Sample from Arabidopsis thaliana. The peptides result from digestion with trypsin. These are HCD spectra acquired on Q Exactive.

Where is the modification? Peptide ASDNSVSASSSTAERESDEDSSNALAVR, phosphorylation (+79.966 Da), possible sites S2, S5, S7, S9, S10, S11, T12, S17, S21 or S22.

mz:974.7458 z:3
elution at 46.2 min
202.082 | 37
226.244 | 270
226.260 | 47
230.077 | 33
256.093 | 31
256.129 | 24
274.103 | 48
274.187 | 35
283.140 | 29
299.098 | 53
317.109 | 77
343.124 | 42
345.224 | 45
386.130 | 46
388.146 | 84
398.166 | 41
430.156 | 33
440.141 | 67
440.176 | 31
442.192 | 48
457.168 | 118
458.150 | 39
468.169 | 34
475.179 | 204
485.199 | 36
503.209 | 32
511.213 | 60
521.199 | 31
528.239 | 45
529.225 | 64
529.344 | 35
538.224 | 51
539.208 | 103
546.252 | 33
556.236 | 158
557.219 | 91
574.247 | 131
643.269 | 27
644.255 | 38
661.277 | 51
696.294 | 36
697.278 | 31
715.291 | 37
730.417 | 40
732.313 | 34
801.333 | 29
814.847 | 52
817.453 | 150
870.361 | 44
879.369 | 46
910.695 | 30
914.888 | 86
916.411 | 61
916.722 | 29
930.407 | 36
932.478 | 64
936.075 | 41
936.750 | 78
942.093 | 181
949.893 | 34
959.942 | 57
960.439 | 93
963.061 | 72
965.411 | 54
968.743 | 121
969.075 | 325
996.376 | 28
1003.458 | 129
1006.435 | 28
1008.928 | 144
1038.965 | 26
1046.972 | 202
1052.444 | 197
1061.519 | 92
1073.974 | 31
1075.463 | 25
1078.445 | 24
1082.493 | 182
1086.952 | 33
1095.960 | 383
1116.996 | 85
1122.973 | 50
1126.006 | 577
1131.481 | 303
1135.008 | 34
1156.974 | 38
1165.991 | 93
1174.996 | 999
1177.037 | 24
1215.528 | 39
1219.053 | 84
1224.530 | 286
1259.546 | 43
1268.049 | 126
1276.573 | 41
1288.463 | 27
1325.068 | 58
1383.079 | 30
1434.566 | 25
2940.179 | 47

With the modification at S17, the peptide reads ASDNSVSASSSTAERES[Phospho]DEDSSNALAVR. The observation of y8 at 817.453, y9 at 932.478 and y10 at 1061.519 is consistent with S17 and inconsistent with S21. The observation of y14++ at 814.847, y15++ at 879.369 and y16++ at 914.888 is consistent with S17 and inconsistent with T12. A modification at S17 accounts for y8 at 817.453, y9 at 932.478 and y10 at 1061.519, whereas one at S22 does not.

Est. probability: 99%
Assigned peaks:
m/z 202.082: internal-NS
m/z 230.077: internal-DN
m/z 256.093: b3-H2O
m/z 274.103: b3
m/z 274.187: y2
m/z 299.098: internal-SDN-H2O
m/z 317.109: internal-SDN
m/z 345.224: y3
m/z 388.146: b4
m/z 457.168: b5-H2O
m/z 458.150: b5-NH3
m/z 475.179: b5
m/z 529.344: y5
m/z 546.252: a6
m/z 556.236: b6-H2O
m/z 557.219: b6-NH3
m/z 574.247: b6
m/z 643.269: b7-H2O
m/z 644.255: b7-NH3
m/z 661.277: b7
m/z 715.291: b8-NH3
m/z 730.417: y7
m/z 732.313: b8
m/z 801.333: b9-H2O
m/z 814.847: y14++
m/z 817.453: y8
m/z 870.361: y15-H2O++
m/z 879.369: y15++
m/z 914.888: y16++
m/z 932.478: y9
m/z 942.093: p-H3PO4+++
m/z 959.942: y18-H3PO4++
m/z 960.439: y18-H3PO4++ 13C
m/z 965.411: y17++
m/z 968.743: p-H2O+++
m/z 969.075: p-NH3+++
m/z 1003.458: y19-H3PO4++
m/z 1008.928: y18++
m/z 1046.972: y20-H3PO4++
m/z 1052.444: y19++
m/z 1061.519: y10
m/z 1082.493: y21-H3PO4++
m/z 1086.952: y20-H2O++
m/z 1095.960: y20++
m/z 1122.973: y21-NH3++
m/z 1126.006: y22-H3PO4++
m/z 1131.481: y21++
m/z 1165.991: y22-H2O++
m/z 1174.996: y22++
m/z 1215.528: y23-H2O++
m/z 1219.053: y24-H3PO4++
m/z 1224.530: y23++
m/z 1268.049: y24++
m/z 1325.068: y25++